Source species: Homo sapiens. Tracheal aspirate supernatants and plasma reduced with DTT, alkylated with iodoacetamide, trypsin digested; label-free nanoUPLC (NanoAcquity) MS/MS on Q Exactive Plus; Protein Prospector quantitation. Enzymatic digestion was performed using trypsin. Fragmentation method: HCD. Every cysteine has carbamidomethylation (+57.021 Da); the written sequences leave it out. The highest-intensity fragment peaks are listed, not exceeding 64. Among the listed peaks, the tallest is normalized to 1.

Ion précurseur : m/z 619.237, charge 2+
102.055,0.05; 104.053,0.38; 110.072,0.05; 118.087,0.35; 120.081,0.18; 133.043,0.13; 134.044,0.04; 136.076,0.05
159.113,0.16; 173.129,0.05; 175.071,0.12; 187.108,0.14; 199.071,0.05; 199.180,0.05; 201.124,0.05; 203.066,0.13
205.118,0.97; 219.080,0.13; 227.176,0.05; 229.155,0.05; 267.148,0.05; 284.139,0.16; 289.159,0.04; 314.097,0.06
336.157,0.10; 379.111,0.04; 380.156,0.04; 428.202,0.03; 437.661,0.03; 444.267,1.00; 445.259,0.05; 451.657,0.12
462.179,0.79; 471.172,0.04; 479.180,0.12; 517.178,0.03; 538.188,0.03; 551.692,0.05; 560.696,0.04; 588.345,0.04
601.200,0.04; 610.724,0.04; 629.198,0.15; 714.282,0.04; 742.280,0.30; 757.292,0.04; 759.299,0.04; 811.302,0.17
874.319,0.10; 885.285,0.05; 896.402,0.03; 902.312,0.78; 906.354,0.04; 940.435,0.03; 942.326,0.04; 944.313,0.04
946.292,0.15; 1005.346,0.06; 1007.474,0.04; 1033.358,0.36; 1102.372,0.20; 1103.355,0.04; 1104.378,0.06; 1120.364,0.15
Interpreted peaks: y1+ +V = 118.087, y2+ +S = 205.118, y3+ +M = 336.157, y7+ = 906.354, b2+ +DS = 203.066, b5+ +ECH = 629.198, b6+ +L = 742.280, b7+ +C = 902.312, b7++ = 451.657, b8+ +M = 1033.358, b8++ = 517.178, b9++ +S = 560.696, y2-H2O+ = 187.108, b3-H2O+ = 314.097, b9-H2O+ = 1102.372, b9-H2O++ = 551.692, a2+ = 175.071, a5+ = 601.200, a6+ = 714.282, a7+ = 874.319, parent-NH3++ = 610.724, MS internal = 219.080, CMS internal = 379.111, E immonium = 102.055, M immonium = 104.053, H immonium = 110.072, C(cam) immonium = 133.043, C(cam) immonium M+1 = 134.044
Shortlist:
- DSECHLCMSV, probability 0.99
PTMs: only the fixed ones
Explained intensity: 55%
Taxon: Homo sapiens
Observed mass: 1236.459 Da
Cleavage: one end was not made by the enzyme